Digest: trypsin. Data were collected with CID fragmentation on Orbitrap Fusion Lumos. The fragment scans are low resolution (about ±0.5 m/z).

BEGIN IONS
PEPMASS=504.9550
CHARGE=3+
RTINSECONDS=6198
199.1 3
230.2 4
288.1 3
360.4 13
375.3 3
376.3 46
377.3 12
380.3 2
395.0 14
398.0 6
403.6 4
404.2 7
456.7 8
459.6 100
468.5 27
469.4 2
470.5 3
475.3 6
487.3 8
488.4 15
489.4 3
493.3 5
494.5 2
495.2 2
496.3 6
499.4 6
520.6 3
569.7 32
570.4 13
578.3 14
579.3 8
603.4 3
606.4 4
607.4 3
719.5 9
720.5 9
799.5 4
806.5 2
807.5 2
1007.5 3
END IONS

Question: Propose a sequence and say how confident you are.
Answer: [+229.1629]-AAAYLSEAMK[+229.1629]
Probability: 99%

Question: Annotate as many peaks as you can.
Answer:
* 360.4 = b5^2+
* 376.3 = y1
* 377.3 = y1 isotope
* 395.0 = b6-18^2+
* 398.0 = y5^2+
* 459.6 = b7-18^2+
* 468.5 = b7^2+
* 569.7 = b9^2+
* 578.3 = y3
* 606.4 = b4
* 719.5 = b5
* 806.5 = b6